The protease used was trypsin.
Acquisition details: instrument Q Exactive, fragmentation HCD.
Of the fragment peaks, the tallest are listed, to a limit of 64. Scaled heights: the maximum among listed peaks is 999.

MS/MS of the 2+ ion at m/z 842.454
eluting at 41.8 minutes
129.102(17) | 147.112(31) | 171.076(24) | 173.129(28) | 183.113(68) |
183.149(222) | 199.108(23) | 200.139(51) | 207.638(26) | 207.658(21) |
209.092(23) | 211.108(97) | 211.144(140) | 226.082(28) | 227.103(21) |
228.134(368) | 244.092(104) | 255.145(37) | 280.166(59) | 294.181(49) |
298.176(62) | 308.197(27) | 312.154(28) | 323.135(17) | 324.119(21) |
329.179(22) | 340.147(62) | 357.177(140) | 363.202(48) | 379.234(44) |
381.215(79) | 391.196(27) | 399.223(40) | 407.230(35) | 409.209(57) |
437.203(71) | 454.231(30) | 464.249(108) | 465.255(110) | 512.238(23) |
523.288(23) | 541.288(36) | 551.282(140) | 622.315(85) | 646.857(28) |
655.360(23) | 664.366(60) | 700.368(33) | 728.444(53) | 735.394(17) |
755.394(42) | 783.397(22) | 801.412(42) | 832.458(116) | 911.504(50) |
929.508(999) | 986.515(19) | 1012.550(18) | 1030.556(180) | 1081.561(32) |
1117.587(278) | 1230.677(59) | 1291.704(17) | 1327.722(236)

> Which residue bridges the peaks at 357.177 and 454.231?
Measured gap 97.054 versus residue mass 97.053: a match to proline (P).

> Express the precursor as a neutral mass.
Using (m/z − 1.00728) × 2, the mass is 1682.893 Da.

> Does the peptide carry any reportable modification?
No, none to report.

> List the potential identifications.
1) LNEPLSTPPLASGPYK, probability 99%

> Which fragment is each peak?
* 147.112 = y1
* 407.230 = y3
* 464.249 = y4
* 551.282 = y5
* 622.315 = y6
* 735.394 = y7
* 832.458 = y8
* 929.508 = y9
* 465.255 = y9²⁺
* 1030.556 = y10
* 1117.587 = y11
* 1230.677 = y12
* 1327.722 = y13
* 664.366 = y13²⁺
* 228.134 = b2
* 357.177 = b3
* 454.231 = b4
* 755.394 = b7
* 129.102 = y1-H2O
* 911.504 = y9-H2O
* 1012.550 = y10-H2O
* 655.360 = y13-H2O²⁺
* 211.108 = b2-NH3
* 340.147 = b3-NH3
* 437.203 = b4-NH3
* 200.139 = a2
* 329.179 = a3
* 183.149 = internal PL-CO
* 199.108 = internal TP
* 209.092 = internal EP-H2O
* 211.144 = internal PL
* 226.082 = internal NE-H2O
* 227.103 = internal EP
* 244.092 = internal NE
* 280.166 = internal PLS-H2O
* 298.176 = internal PLS
* 308.197 = internal PPL
* 379.234 = internal PPLA
* 399.223 = internal PLST
* 523.288 = internal PPLASG

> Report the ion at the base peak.
Ion: y9. m/z: 929.508. Corresponds to the last 9 residues (PPLASGPYK), charge 1+.

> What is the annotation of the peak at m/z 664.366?
m/z 664.366, ion y13²⁺, the last 13 residues (PLSTPPLASGPYK), charge 2+.